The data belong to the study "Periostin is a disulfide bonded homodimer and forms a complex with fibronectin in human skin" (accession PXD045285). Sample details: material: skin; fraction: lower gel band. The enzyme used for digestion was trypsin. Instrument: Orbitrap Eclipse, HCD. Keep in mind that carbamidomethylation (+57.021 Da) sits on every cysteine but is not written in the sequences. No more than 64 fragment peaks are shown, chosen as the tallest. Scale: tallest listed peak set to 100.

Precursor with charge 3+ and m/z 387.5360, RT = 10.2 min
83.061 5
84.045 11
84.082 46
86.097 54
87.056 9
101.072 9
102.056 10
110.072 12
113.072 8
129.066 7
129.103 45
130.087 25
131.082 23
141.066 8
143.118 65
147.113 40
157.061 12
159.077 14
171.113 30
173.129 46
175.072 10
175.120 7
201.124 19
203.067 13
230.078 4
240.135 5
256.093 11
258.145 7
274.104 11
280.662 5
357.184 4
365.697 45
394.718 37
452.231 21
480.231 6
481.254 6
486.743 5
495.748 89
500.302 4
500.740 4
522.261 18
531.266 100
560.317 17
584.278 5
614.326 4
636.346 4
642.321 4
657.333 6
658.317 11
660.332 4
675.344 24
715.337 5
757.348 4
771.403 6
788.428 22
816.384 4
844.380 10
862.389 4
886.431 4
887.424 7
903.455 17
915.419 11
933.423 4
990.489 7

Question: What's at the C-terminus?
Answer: Lysine, i.e. K.

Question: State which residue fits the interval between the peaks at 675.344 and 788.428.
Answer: The step is 113.084; leucine or isoleucine (L/I) has residue mass 113.084 and matches it.

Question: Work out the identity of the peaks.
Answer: [(84.045, "imm(E-H2O)"), (84.082, "imm(K-NH3)"), (86.097, "imm(L/I)"), (101.072, "imm(Q)"), (102.056, "imm(E)"), (129.103, "y1-H2O"), (130.087, "y1-NH3"), (131.082, "int AS-CO"), (141.066, "int AS-H2O"), (143.118, "a2"), (147.113, "y1"), (159.077, "int AS"), (171.113, "b2"), (175.072, "int SD-CO"), (203.067, "int SD"), (240.135, "b3-H2O"), (256.093, "int ASD-H2O"), (258.145, "b3"), (274.104, "int ASD"), (280.662, "y4++"), (394.718, "y6++"), (452.231, "y7++"), (486.743, "y8-H2O++"), (495.748, "y8++"), (522.261, "y9-H2O++"), (531.266, "y9++"), (560.317, "y4"), (657.333, "y5-H2O"), (658.317, "y5-NH3"), (675.344, "y5"), (771.403, "y6-NH3"), (788.428, "y6"), (886.431, "y7-NH3"), (903.455, "y7"), (990.489, "y8")]

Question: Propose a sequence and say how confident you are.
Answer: VASDLDRQEK - 0.99

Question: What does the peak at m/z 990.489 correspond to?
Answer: The identity of the m/z 990.489 peak is y8: the last 8 residues (SDLDRQEK), charge 1+.

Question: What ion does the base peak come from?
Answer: The peak at m/z 531.266 is the ion y9++, which here means the last 9 residues (ASDLDRQEK), charge 2+.